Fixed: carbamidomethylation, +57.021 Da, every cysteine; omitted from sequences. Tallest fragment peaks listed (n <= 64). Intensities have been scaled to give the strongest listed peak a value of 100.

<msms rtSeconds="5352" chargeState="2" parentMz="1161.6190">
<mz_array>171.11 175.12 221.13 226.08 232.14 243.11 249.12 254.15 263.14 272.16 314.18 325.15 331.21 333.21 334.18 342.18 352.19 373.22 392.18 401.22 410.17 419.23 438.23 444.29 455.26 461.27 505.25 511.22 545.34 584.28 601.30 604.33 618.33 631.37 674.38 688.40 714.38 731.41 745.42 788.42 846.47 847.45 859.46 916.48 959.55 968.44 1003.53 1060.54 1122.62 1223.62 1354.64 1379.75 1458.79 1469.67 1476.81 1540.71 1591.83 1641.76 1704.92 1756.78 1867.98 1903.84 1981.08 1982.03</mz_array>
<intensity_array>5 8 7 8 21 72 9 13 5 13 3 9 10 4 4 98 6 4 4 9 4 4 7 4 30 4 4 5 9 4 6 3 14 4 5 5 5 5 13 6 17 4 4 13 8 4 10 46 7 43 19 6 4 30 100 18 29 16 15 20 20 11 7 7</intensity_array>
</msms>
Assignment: NQVIYLDPGVTYLTGGGIQSVK, probability 0.99
PTMs: none
Molecular formula: C105H168N26O33
Calculated monoisotopic mass: 2321.2267 Da
Mass error: -1.4 ppm
Matched intensity: 55%
Bond coverage: 14 of 21
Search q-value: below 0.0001
Protein match: Ferric siderophore ABC transporter periplasmic ferric siderophore-binding protein (MXAN_0687, Q1DEG8)
Protein positions: 266-287
Order not shown by the fragments: N1-Q2, G9-T11, G16-I18, S20-K22
What each peak is: y3 (333.21) | y4 (461.27) | y7 (688.40) | y8 (745.42) | y9 (846.47) | y10 (959.55) | y11 (1122.62) | y14 (1379.75) | y15 (1476.81) | y16 (1591.83) | y17 (1704.92) | y18 (1867.98) | b2 (243.11) | b3 (342.18) | b4 (455.26) | b5 (618.33) | b6 (731.41) | y15-H2O (1458.79) | b2-NH3 (226.08) | b3-NH3 (325.15) | b4-NH3 (438.23) | b5-NH3 (601.30) | b6-NH3 (714.38) | a3 (314.18) | int. PGV (254.15) | int. YLD (392.18)
Likely interfering peptide: GITFFDTADMYGSGANETLVGR, 2+, precursor 1161.54. Ions: b2 (171.11) | y1 (175.12) | y2 (232.14) | b3 (272.16) | y3 (331.21) | b4 (419.23) | y4 (444.29) | y5 (545.34) | y6 (674.38) | y7 (788.42) | y8 (859.46) | y9 (916.48) | b9 (968.44) | y11 (1060.54) | y13 (1354.64) | y14 (1469.67) | y15 (1540.71) | y16 (1641.76) | y17 (1756.78) | y18 (1903.84)

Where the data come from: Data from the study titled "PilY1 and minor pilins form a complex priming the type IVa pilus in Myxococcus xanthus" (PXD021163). Species of origin: Myxococcus xanthus DK 1622. Sample conditions: strain: DK1622 derivative. Protein cleavage by trypsin. Spectra were acquired on Q Exactive.